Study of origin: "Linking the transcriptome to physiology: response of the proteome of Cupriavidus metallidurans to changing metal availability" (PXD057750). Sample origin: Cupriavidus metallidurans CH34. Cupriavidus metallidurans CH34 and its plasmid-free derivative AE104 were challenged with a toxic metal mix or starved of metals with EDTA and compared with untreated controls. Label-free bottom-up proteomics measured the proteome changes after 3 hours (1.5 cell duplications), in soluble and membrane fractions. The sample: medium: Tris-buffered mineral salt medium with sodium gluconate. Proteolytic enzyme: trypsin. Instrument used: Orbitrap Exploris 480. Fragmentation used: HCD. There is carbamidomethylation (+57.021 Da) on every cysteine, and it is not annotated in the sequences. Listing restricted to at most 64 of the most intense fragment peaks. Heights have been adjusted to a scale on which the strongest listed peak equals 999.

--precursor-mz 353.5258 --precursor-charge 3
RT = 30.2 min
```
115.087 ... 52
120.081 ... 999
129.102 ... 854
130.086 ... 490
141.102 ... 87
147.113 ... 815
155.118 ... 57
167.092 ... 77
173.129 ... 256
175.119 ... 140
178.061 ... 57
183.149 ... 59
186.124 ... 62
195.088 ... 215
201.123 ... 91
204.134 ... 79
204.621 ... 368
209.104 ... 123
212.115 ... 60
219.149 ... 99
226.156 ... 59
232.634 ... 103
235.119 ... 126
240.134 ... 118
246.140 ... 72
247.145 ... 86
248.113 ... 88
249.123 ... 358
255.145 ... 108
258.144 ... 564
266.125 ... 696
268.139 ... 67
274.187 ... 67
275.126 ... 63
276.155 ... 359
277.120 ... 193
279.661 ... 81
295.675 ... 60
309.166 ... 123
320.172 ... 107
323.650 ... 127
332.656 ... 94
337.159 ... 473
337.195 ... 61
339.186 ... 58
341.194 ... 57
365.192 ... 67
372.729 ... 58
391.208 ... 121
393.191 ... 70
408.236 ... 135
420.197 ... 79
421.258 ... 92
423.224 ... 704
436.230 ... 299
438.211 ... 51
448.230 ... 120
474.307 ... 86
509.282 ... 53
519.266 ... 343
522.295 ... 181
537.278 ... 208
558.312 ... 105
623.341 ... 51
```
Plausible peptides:
1. AGHAVTVFEK (99%)
Modifications: none | Chemical formula: C48H75N13O14 | Monoisotopic mass: 1057.5556 Da | Error: -0.1 ppm | Backbone bonds with an ion: 7 of 9 | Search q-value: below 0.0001 | Protein match: Glutamate synthase, 4Fe-4S protein, small subunit (gltD, Q1LI92) | Observed mass: 1057.556 Da
What each peak is:
```
115.087 ... 52 <n/a>
120.081 ... 999 <immonium F>
129.102 ... 854 <y1-H2O>
130.086 ... 490 <y1-NH3>
141.102 ... 87 <n/a>
147.113 ... 815 <y1>
155.118 ... 57 <n/a>
167.092 ... 77 <int GH-CO>
173.129 ... 256 <int VT-CO>
175.119 ... 140 <n/a>
178.061 ... 57 <n/a>
183.149 ... 59 <n/a>
186.124 ... 62 <n/a>
195.088 ... 215 <int GH>
201.123 ... 91 <int VT>
204.134 ... 79 <n/a>
204.621 ... 368 <n/a>
209.104 ... 123 <int HA>
212.115 ... 60 <y3++>
219.149 ... 99 <int VF-CO>
226.156 ... 59 <n/a>
232.634 ... 103 <n/a>
235.119 ... 126 <n/a>
240.134 ... 118 <n/a>
246.140 ... 72 <n/a>
247.145 ... 86 <int VF>
248.113 ... 88 <b3-H2O>
249.123 ... 358 <int FE-CO>
255.145 ... 108 <n/a>
258.144 ... 564 <y2-H2O>
266.125 ... 696 <b3>
268.139 ... 67 <n/a>
274.187 ... 67 <n/a>
275.126 ... 63 <n/a>
276.155 ... 359 <y2>
277.120 ... 193 <int FE>
279.661 ... 81 <n/a>
295.675 ... 60 <n/a>
309.166 ... 123 <a4>
320.172 ... 107 <n/a>
323.650 ... 127 <n/a>
332.656 ... 94 <n/a>
337.159 ... 473 <b4>
337.195 ... 61 <n/a>
339.186 ... 58 <n/a>
341.194 ... 57 <n/a>
365.192 ... 67 <int GHAV>
372.729 ... 58 <n/a>
391.208 ... 121 <n/a>
393.191 ... 70 <n/a>
408.236 ... 135 <a5>
420.197 ... 79 <n/a>
421.258 ... 92 <n/a>
423.224 ... 704 <y3>
436.230 ... 299 <b5>
438.211 ... 51 <n/a>
448.230 ... 120 <n/a>
474.307 ... 86 <n/a>
509.282 ... 53 <a6>
519.266 ... 343 <b6-H2O>
522.295 ... 181 <y4>
537.278 ... 208 <b6>
558.312 ... 105 <n/a>
623.341 ... 51 <y5>
```